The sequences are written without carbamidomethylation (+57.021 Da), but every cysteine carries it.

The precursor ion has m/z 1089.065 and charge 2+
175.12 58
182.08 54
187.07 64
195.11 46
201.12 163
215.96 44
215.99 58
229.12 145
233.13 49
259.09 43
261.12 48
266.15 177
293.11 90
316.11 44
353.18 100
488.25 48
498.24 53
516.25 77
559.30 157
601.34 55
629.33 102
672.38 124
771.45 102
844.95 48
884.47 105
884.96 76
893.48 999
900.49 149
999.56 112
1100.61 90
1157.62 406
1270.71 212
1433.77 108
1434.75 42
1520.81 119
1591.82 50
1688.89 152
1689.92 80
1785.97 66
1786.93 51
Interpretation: DIYPPASYLGTVEVLGGGGVGR [almost certain]
Modifications: none
Molecular formula: C98H153N25O31
Monoisotopic mass: 2176.1164 Da
Share of listed intensity explained: 84%
Cleavages seen: 14 of 21
From protein: Pseudouridine metabolizing bifunctional protein (EmuJ_001035600, A0A068YDK4)
Species: Echinococcus multilocularis
Precursor neutral mass: 2176.115 Da
Assignments: 175.12 (y1); 559.30 (y7); 672.38 (y8); 771.45 (y9); 900.49 (y10); 999.56 (y11); 1100.61 (y12); 1157.62 (y13); 1270.71 (y14); 1433.77 (y15); 1520.81 (y16); 1688.89 (y18); 844.95 (y18++); 1785.97 (y19); 893.48 (y19++); 229.12 (b2); 884.47 (y19-H2O++); 884.96 (y19-NH3++); 201.12 (a2); 195.11 (PP internal); 233.13 (YP-CO internal); 261.12 (YP internal); 266.15 (PPA internal); 353.18 (PPAS internal); 516.25 (PPASY internal); 629.33 (PPASYL internal)

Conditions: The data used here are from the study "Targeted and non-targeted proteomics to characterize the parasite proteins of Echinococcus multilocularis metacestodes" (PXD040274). The analysed material came from Echinococcus multilocularis. The sample: material: metacestode vesicle tissue; method: nanoLC C18, Q Exactive, data-dependent label-free. Proteolysis: trypsin. Which fragmentation method? HCD.